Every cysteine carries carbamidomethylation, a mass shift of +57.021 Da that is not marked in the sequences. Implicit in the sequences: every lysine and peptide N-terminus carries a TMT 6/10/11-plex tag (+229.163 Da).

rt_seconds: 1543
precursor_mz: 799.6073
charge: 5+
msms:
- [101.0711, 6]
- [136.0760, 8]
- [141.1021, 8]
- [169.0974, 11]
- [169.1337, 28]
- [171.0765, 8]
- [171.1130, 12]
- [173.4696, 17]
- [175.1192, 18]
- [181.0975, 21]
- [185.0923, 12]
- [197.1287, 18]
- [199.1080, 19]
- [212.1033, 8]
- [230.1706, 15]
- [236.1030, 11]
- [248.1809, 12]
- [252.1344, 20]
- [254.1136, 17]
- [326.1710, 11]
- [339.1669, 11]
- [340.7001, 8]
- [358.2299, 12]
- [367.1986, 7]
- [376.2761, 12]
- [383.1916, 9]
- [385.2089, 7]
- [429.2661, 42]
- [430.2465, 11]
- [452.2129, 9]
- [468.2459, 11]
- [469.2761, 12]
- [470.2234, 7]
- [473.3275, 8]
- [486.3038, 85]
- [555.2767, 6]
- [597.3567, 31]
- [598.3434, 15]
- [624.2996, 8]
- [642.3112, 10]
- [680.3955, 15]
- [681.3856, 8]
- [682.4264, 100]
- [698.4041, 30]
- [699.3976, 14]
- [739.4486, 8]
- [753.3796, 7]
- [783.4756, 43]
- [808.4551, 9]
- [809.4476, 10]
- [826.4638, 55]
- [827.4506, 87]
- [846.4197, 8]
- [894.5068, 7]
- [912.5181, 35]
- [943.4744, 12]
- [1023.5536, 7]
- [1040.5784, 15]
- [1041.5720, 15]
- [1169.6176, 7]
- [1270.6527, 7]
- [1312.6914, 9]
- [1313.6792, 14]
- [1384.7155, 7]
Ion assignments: {"imm(Q)": 101.0711, "internal AP-CO": 141.1021, "internal AP": 169.0974, "internal PV-CO": 169.1337, "internal PT-CO": 171.1130, "y1": 175.1192, "internal PT-H2O": 181.0975, "internal SP": 185.0923, "internal PV": 197.1287, "internal PT": 199.1080, "whole tag": 230.1706, "internal PVE": 326.1710, "b1": 358.2299, "internal SPTP": 383.1916, "internal PSSI": 385.2089, "b2": 429.2661, "y4-NH3": 469.2761, "internal PTPSS": 470.2234, "y4": 486.3038, "b4": 597.3567, "b5-H2O": 680.3955, "y6": 682.4264, "b5": 698.4041, "y7": 783.4756, "b6-H2O": 808.4551, "b6": 826.4638, "y8-H2O": 894.5068, "y8": 912.5181, "y9-NH3": 1023.5536, "y9": 1040.5784, "y10": 1169.6176, "y12": 1313.6792, "y13": 1384.7155}
Candidate sequences:
  QAPATQPTASSPTPSSITSPVEGSTAGSQ[Deamidated]QETPVPLTR, probability 75%
  QAPATQPTASSPTPSSITSPVEGSTAGSQQ[Deamidated]ETPVPLTR, probability 10%
Taxon: Chaetomium thermophilum; Measured neutral mass: 3993.000 Da

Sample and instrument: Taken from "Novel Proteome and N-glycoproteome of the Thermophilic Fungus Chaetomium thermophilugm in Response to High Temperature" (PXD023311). The material is from Thermochaetoides thermophila. Enzyme used for proteolysis: trypsin. For these measurements the instrument was Q Exactive Plus and fragmentation was done by HCD.